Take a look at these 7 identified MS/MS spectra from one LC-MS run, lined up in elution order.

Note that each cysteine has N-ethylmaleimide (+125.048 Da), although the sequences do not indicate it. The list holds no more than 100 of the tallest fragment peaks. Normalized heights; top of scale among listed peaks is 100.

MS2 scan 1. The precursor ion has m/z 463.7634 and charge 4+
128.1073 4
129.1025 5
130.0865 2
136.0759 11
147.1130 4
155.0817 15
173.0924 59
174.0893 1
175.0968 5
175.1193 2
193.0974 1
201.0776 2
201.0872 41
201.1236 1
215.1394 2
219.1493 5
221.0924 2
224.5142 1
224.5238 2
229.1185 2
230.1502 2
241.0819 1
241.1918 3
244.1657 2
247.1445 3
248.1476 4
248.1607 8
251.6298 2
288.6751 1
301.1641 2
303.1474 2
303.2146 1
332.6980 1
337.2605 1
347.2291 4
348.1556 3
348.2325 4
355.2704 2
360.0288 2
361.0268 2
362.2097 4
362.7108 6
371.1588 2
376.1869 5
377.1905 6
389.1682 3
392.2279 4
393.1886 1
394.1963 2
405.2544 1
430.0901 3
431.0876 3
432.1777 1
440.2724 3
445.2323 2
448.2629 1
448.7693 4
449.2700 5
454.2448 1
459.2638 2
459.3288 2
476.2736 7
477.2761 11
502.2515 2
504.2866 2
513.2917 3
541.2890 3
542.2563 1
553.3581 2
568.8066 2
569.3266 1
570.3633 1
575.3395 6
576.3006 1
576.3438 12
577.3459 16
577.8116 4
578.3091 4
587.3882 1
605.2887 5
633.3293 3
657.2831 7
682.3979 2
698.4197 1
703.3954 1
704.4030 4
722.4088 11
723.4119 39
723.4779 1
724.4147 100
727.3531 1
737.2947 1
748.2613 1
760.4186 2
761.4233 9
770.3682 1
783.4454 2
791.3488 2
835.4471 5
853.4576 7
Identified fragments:
175.1193 → y(1) +R
303.2146 → y(2) +K
440.2724 → y(3) +H
553.3581 → y(4) +L
682.3979 → y(5) +E
783.4454 → y(6) +T
392.2279 → y(6)++
448.7693 → y(7)++ +L
513.2917 → y(8)++ +E
577.8116 → y(9)++ +E
355.2704 → b(3) +KLL
570.3633 → b(5) +SQ
698.4197 → b(6) +Q
332.6980 → y(5)-H2O++
504.2866 → y(8)-H2O++
568.8066 → y(9)-H2O++
633.3293 → y(10)-NH3++
853.4576 → y(14)-H2O++
337.2605 → b(3)-H2O
459.2638 → precursor-H2O++++
578.3091 → y(9)++ iso1
Best candidate: KLLSQQEELTELHKR (confidence 0.90)
Intensity explained: 10%
Cleavages seen: 11 of 14
Another precursor seems to contribute: HNHLVADPWM[Oxidation]R [z=3] - b(3) 389.1682, b(4) 502.2515, y(4) 605.2887, y(6) 791.3488

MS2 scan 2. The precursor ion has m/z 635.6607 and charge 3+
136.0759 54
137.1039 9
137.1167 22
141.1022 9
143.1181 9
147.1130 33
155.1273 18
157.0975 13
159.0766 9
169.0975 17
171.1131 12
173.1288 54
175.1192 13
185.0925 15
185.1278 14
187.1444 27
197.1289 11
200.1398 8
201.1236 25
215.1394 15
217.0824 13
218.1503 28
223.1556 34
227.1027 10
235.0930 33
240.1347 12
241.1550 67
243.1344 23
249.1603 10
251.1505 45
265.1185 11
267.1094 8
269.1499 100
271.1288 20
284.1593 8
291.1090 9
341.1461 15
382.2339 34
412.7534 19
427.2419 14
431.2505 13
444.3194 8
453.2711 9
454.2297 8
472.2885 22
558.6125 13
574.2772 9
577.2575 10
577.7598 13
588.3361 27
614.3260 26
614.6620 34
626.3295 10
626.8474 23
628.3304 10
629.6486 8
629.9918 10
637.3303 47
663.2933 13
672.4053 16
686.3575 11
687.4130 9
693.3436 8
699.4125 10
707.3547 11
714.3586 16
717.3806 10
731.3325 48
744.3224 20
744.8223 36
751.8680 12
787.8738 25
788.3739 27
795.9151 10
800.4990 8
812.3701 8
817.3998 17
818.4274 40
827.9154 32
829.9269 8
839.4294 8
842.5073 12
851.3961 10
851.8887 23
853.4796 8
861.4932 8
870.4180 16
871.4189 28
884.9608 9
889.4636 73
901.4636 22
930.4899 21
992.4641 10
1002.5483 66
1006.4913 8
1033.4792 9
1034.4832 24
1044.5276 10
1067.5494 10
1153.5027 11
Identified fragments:
147.1130 → y(1) +K
218.1503 → y(2) +A
444.3194 → y(4) +II
930.4899 → y(9)
1067.5494 → y(10) +H
827.9154 → y(16)++
251.1505 → b(2) +HL
731.3325 → b(14)++
787.8738 → b(15)++ +I
200.1398 → y(2)-H2O
201.1236 → y(2)-NH3
795.9151 → y(16)-CH4SO++
871.4189 → b(17)-NH3++
223.1556 → a(2)
614.3260 → precursor-CH4SO+++
614.6620 → precursor-CH4SO+++ iso1
788.3739 → b(15)++ iso1
Best candidate: HLNGVAM[Oxidation]VHAENGDIIAK (confidence 0.90)
Intensity explained: 22%
Cleavages seen: 7 of 17

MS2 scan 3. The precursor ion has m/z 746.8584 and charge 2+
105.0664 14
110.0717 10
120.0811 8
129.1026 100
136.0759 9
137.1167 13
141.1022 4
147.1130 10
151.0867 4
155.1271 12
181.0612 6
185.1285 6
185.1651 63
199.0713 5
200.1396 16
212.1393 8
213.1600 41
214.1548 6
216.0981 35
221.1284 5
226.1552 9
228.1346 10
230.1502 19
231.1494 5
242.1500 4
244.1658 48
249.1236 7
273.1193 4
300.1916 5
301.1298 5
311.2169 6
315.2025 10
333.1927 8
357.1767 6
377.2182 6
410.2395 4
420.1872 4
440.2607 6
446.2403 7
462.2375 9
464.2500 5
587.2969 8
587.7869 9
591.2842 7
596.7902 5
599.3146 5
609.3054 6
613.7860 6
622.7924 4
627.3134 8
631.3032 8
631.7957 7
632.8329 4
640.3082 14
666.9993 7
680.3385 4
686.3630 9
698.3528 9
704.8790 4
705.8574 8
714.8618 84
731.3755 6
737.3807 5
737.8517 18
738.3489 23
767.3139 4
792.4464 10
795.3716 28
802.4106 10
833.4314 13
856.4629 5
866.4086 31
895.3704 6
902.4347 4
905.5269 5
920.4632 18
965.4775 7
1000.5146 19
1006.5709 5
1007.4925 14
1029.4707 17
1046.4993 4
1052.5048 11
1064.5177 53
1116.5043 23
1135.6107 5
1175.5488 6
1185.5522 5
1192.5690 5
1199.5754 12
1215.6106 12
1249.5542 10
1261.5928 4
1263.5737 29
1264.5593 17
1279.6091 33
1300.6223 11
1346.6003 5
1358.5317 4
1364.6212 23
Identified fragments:
147.1130 → y(1) +K
244.1658 → y(2) +P
315.2025 → y(3) +A
462.2375 → y(4) +M[Oxidation]
591.2842 → y(5) +E
738.3489 → y(6) +F
795.3716 → y(7) +G
866.4086 → y(8) +A
1029.4707 → y(9) +Y
1116.5043 → y(10) +S
1263.5737 → y(11) +F
1364.6212 → y(12) +T
230.1502 → b(2) +KT
377.2182 → b(3) +F
464.2500 → b(4) +S
627.3134 → b(5) +Y
698.3528 → b(6) +A
902.4347 → b(8) +GF
1249.5542 → b(11) +EM[Oxidation]A
1346.6003 → b(12) +P
129.1026 → y(1)-H2O
226.1552 → y(2)-H2O
731.3755 → y(7)-CH4SO
802.4106 → y(8)-CH4SO
965.4775 → y(9)-CH4SO
1052.5048 → y(10)-CH4SO
1199.5754 → y(11)-CH4SO
1300.6223 → y(12)-CH4SO
212.1393 → b(2)-H2O
446.2403 → b(4)-H2O
609.3054 → b(5)-H2O
680.3385 → b(6)-H2O
1185.5522 → b(11)-CH4SO
599.3146 → a(5)
714.8618 → precursor-CH4SO++
737.8517 → precursor-H2O++
120.0811 → imm(F)
136.0759 → imm(Y)
Best candidate: KTFSYAGFEM[Oxidation]APK (confidence 0.90)
Intensity explained: 50%
Cleavages seen: 12 of 12

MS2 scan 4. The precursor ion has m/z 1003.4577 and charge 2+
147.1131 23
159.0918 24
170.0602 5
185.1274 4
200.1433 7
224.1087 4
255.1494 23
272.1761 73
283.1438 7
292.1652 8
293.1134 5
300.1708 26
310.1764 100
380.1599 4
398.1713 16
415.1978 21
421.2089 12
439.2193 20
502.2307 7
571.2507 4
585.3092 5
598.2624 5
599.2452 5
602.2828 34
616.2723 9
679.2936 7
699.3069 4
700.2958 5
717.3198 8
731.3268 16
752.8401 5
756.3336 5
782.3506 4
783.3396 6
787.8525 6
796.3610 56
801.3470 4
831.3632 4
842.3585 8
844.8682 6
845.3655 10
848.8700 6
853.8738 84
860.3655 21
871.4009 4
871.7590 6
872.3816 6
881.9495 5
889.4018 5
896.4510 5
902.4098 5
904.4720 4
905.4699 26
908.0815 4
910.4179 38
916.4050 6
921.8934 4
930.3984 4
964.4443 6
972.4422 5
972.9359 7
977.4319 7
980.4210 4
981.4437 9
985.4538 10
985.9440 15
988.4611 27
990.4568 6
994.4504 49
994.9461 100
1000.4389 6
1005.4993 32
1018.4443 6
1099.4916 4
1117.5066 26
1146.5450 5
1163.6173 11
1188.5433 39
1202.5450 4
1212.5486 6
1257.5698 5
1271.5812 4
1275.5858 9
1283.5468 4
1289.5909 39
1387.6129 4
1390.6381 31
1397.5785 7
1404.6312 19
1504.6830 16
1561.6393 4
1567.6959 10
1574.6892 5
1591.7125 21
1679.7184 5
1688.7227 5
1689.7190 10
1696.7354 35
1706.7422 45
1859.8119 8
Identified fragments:
147.1131 → y(1) +K
310.1764 → y(2) +Y
439.2193 → y(3) +E
602.2828 → y(4) +Y
731.3268 → y(5) +E
860.3655 → y(6) +E
988.4611 → y(7) +K
1117.5066 → y(8) +E
1188.5433 → y(9) +A
1289.5909 → y(10) +T
1390.6381 → y(11) +T
1504.6830 → y(12) +N
752.8401 → y(12)++
1591.7125 → y(13) +S
796.3610 → y(13)++
1706.7422 → y(14) +D
853.8738 → y(14)++
910.4179 → y(15)++ +L
300.1708 → b(2) +WL
415.1978 → b(3) +D
502.2307 → b(4) +S
616.2723 → b(5) +N
717.3198 → b(6) +T
889.4018 → b(8) +TA
1018.4443 → b(9) +E
1146.5450 → b(10) +K
1275.5858 → b(11) +E
1404.6312 → b(12) +E
1567.6959 → b(13) +Y
1696.7354 → b(14) +E
848.8700 → b(14)++
1859.8119 → b(15) +Y
930.3984 → b(15)++
292.1652 → y(2)-H2O
421.2089 → y(3)-H2O
842.3585 → y(6)-H2O
1099.4916 → y(8)-H2O
1271.5812 → y(10)-H2O
1574.6892 → y(13)-NH3
787.8525 → y(13)-NH3++
1688.7227 → y(14)-H2O
1689.7190 → y(14)-NH3
844.8682 → y(14)-H2O++
845.3655 → y(14)-NH3++
598.2624 → b(5)-H2O
599.2452 → b(5)-NH3
699.3069 → b(6)-H2O
700.2958 → b(6)-NH3
801.3470 → b(7)-NH3
871.4009 → b(8)-H2O
872.3816 → b(8)-NH3
1000.4389 → b(9)-H2O
1257.5698 → b(11)-H2O
1387.6129 → b(12)-NH3
1679.7184 → b(14)-NH3
921.8934 → b(15)-NH3++
272.1761 → a(2)
990.4568 → a(9)
994.4504 → precursor-H2O++
994.9461 → precursor-NH3++
293.1134 → internal EY
159.0918 → imm(W)
Best candidate: WLDSNTTAEKEEYEYK (confidence 0.99)
Intensity explained: 81%
Cleavages seen: 15 of 15

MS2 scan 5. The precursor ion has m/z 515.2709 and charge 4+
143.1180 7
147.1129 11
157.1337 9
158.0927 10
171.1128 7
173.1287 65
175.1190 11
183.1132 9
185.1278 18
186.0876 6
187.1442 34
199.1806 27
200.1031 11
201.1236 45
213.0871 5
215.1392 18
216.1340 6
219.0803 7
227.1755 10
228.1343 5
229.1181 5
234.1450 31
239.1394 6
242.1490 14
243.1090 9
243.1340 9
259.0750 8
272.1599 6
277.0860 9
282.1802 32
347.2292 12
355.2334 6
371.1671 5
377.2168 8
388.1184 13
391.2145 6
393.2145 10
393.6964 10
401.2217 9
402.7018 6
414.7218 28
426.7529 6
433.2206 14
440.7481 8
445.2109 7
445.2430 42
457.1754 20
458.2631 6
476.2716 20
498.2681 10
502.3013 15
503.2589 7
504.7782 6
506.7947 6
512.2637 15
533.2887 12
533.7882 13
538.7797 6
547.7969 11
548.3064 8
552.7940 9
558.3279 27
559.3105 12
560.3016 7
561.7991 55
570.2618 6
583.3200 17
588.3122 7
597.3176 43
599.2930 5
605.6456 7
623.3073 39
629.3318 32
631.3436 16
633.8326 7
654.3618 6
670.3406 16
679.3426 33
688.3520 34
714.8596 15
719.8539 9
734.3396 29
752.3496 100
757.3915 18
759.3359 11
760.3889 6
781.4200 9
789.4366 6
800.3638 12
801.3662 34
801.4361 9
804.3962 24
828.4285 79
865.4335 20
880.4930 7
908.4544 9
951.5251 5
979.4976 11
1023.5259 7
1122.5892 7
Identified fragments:
147.1129 → y(1) +K
234.1450 → y(2) +S
347.2292 → y(3) +L
476.2716 → y(4) +E
623.3073 → y(5) +M[Oxidation]
752.3496 → y(6) +E
865.4335 → y(7) +I
433.2206 → y(7)++
215.1392 → b(2) +TI
781.4200 → b(7)
391.2145 → b(7)++
880.4930 → b(8) +V
440.7481 → b(8)++
951.5251 → b(9) +A
504.7782 → b(10)++ +G
533.2887 → b(11)++ +G
1122.5892 → b(12) +G
561.7991 → b(12)++
597.3176 → b(13)++ +A
216.1340 → y(2)-H2O
458.2631 → y(4)-H2O
559.3105 → y(5)-CH4SO
688.3520 → y(6)-CH4SO
734.3396 → y(6)-H2O
801.4361 → y(7)-CH4SO
401.2217 → y(7)-CH4SO++
552.7940 → b(12)-H2O++
588.3122 → b(13)-H2O++
187.1442 → a(2)
186.0876 → internal AGG
228.1343 → internal VAG
242.1490 → internal GAI
243.1090 → internal AGGG
533.7882 → b(11)++ iso1
Best candidate: TIKHDSVVAGGGAIEM[Oxidation]ELSK (confidence 0.99)
Intensity explained: 39%
Cleavages seen: 14 of 19

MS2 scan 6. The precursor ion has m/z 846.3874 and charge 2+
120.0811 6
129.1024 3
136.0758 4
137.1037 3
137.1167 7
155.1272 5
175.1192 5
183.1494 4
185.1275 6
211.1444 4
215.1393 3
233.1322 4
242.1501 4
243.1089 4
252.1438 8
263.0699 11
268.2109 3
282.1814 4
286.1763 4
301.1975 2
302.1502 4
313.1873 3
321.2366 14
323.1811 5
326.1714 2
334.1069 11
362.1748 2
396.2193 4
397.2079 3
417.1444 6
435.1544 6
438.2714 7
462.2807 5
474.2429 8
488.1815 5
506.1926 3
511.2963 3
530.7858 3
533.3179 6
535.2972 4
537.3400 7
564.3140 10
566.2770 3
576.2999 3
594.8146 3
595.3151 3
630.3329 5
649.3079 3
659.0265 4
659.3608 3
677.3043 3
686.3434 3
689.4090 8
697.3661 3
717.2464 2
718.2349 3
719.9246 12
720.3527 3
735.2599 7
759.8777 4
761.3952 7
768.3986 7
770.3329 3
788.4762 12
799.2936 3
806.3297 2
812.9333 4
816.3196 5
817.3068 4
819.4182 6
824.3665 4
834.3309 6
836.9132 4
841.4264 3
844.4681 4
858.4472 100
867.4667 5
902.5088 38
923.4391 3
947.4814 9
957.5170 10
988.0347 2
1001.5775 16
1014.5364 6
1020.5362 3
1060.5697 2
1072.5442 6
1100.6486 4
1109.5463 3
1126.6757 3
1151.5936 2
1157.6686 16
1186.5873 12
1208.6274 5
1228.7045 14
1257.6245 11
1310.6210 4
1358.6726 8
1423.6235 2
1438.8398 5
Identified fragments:
175.1192 → y(1) +R
535.2972 → y(4) +FNV
761.3952 → y(6) +PE
858.4472 → y(7) +P
957.5170 → y(8) +V
1072.5442 → y(9) +D
1186.5873 → y(10) +N
1257.6245 → y(11) +A
1358.6726 → y(12) +T
263.0699 → b(2) +M[Oxidation]D
334.1069 → b(3) +A
435.1544 → b(4) +T
506.1926 → b(5) +A
735.2599 → b(7) +ND
834.3309 → b(8) +V
841.4264 → y(7)-NH3
417.1444 → b(4)-H2O
488.1815 → b(5)-H2O
717.2464 → b(7)-H2O
718.2349 → b(7)-NH3
770.3329 → b(8)-CH4SO
816.3196 → b(8)-H2O
817.3068 → b(8)-NH3
120.0811 → imm(F)
Best candidate: M[Oxidation]DATANDVPPEFNVR (confidence 0.99)
Intensity explained: 37%
Cleavages seen: 10 of 14

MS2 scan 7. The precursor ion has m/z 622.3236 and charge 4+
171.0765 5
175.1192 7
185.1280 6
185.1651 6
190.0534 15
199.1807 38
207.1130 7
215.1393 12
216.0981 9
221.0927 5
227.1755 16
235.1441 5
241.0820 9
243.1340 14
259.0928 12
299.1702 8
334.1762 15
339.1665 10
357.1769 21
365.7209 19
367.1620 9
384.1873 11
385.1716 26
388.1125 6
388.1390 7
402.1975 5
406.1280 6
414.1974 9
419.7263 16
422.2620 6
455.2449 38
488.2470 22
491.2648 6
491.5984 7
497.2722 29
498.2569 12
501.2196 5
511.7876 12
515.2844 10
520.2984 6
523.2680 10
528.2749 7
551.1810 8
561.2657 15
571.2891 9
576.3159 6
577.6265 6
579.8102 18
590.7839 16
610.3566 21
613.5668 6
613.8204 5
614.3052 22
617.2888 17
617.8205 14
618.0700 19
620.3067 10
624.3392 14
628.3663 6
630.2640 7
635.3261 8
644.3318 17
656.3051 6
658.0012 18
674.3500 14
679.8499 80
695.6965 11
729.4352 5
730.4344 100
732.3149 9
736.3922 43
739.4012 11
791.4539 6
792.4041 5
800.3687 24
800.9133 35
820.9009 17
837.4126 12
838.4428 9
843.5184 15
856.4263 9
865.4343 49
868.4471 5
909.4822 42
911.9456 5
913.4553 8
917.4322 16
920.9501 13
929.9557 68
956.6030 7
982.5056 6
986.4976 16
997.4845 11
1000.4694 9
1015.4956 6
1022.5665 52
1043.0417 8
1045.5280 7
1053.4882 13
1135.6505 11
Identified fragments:
175.1192 → y(1) +R
488.2470 → y(4) +PSE
617.2888 → y(5) +E
732.3149 → y(6) +D
917.4322 → y(8) +GK
1045.5280 → y(9) +K
523.2680 → y(9)++
579.8102 → y(10)++ +I
644.3318 → y(11)++ +E
679.8499 → y(12)++ +A
736.3922 → y(13)++ +I
491.2648 → y(13)+++
800.9133 → y(14)++ +E
865.4343 → y(15)++ +E
929.9557 → y(16)++ +E
620.3067 → y(16)+++
986.4976 → y(17)++ +I
658.0012 → y(17)+++
1043.0417 → y(18)++ +L
695.6965 → y(18)+++
216.0981 → b(2) +QS
402.1975 → b(4) +SV
515.2844 → b(5) +L
628.3663 → b(6) +I
1015.4956 → b(9) +EEE
635.3261 → y(11)-H2O++
792.4041 → y(14)-NH3++
856.4263 → y(15)-H2O++
920.9501 → y(16)-H2O++
384.1873 → b(4)-H2O
385.1716 → b(4)-NH3
497.2722 → b(5)-H2O
498.2569 → b(5)-NH3
610.3566 → b(6)-H2O
739.4012 → b(7)-H2O
868.4471 → b(8)-H2O
997.4845 → b(9)-H2O
617.8205 → precursor-H2O++++
618.0700 → precursor-NH3++++
185.1280 → internal IA
199.1807 → internal LI-CO
215.1393 → internal IE-CO
227.1755 → internal LI
241.0820 → internal EE-H2O
243.1340 → internal IE
259.0928 → internal EE
501.2196 → internal IEEE
491.5984 → y(13)+++ iso1
Best candidate: QSSVLIEEEIAEIKGKDEPSER (confidence 0.99)
Intensity explained: 53%
Cleavages seen: 16 of 21

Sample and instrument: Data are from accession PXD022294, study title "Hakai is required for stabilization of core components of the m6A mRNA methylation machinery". The sample was obtained from Drosophila melanogaster. Proteins were digested with trypsin. Peptides were fragmented with HCD and the spectra were recorded on Q Exactive Plus.